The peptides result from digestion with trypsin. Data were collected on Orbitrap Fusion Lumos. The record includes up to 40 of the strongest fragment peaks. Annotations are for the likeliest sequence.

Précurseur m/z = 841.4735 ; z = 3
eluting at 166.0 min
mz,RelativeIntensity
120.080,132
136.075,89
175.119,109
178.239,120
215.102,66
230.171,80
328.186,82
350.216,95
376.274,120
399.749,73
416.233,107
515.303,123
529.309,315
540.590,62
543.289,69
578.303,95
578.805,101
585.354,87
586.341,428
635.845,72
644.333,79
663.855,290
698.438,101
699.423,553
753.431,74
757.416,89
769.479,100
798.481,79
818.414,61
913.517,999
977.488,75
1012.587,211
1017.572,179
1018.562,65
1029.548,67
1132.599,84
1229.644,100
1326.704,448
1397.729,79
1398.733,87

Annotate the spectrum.
y1 +R 175.119
y5 529.309
y6 +D 644.333
y7 +L 757.416
y9 +FI 1017.572
y10 +D 1132.599
y11 +P 1229.644
y12 +P 1326.704
y12(2+) 663.855
y13 +A 1397.729
b2 +[TMT6plex]-DA 416.233
b3 +V 515.303
b4 +A 586.341
b5 +L 699.423
b7 +VD 913.517
b8 +V 1012.587
int. VD 215.102
int. LVD 328.186
immonium F 120.080
tag ion 230.171
y13 13C 1398.733

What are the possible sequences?
  [TMT6plex]-DAVALVDVIAPPDFILDSPIGR - 0.99

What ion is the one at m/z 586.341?
mz=586.341; ion=b4; description=the first 4 residues (DAVA), charge 1+

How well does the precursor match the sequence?
Theory gives m/z 841.4738; the error is then -0.3 ppm.

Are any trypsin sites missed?
Missed sites: 0.